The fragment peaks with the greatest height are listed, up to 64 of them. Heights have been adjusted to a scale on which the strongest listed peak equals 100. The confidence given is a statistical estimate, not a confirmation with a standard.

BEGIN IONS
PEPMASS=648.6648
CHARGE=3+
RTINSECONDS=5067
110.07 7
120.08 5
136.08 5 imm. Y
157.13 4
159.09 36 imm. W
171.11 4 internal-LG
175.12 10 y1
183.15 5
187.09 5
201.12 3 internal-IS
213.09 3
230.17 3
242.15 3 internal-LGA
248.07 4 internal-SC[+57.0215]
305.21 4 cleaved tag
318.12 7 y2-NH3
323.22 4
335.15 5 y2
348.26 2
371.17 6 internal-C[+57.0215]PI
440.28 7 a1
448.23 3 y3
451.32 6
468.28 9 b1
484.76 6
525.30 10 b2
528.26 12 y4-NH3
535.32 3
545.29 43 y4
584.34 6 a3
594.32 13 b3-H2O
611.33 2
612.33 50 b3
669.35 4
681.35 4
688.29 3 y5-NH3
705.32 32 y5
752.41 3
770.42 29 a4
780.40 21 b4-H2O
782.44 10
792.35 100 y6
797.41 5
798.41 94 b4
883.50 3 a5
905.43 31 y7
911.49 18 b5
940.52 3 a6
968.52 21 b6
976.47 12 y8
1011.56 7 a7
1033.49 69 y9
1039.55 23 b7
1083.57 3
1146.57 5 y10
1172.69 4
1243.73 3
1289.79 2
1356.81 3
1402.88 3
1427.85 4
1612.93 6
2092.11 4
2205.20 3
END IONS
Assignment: [+304.2071]-YGSWLGAISC[+57.0215]PIC[+57.0215]R
Reliability: 99%
Other possibilities: none
Modified residues: a TMTpro tag on the N-terminus, carbamidomethylation on C10 and carbamidomethylation on C13
Chemical formula: C80[13C]7H135N21[15N]2O23S2
Theoretical neutral mass: 1942.9718 Da
Error: +0.4 ppm
Matched intensity: 86%
Bond coverage: 13 of 13
Neutral mass: 1942.973 Da
Residues the ladder does not order: none

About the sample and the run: Species of origin: Rattus norvegicus. Recorded for this sample: material: hippocampus; time: aged (70 weeks old at start); tmt mix: ethanol gavage and water gavage rats; fraction: 19. The sample was digested using trypsin. The measurements were made on Q Exactive HF.